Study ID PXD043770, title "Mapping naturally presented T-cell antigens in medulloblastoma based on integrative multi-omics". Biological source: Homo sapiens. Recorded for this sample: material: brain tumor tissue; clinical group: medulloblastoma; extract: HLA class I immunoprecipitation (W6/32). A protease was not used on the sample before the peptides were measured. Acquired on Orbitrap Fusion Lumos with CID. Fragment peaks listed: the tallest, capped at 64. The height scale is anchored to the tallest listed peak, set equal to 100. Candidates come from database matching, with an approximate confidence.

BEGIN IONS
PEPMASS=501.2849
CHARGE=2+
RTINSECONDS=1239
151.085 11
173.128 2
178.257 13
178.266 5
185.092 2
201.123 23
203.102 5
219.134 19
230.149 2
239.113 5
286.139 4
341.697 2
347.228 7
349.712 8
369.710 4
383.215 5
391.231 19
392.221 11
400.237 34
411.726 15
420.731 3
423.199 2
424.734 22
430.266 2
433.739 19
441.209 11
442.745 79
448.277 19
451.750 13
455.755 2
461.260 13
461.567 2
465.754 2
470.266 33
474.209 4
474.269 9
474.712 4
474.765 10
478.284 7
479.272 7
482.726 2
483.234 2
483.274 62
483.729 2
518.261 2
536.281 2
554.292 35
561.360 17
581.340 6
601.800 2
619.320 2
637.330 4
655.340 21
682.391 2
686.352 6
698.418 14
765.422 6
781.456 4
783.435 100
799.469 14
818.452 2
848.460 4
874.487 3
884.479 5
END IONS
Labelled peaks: y2 219.134, y3 347.228, y4 448.277, y5 561.360, y6 698.418, y6(2+) 349.712, y7 799.469, y7(2+) 400.237, b2 203.102, b4 441.209, b5 554.292, b6 655.340, b7 783.435, b7(2+) 392.221, b8 884.479, b8(2+) 442.745, y2-H2O 201.123, y4-H2O 430.266, y7-H2O 781.456, y7-H2O(2+) 391.231, b2-H2O 185.092, b3-H2O 286.139, b4-H2O 423.199, b5-H2O 536.281, b6-H2O 637.330, b7-H2O 765.422, b7-H2O(2+) 383.215, b8-H2O(2+) 433.739, internal TK 230.149, internal TH 239.113
Ranking:
* TTTHITKTV (0.99)
Formula: C43H76N12O15; Theoretical neutral mass: 1000.5553 Da; Backbone bonds with an ion: 7 of 8; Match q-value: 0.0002; Measured neutral mass: 1000.555 Da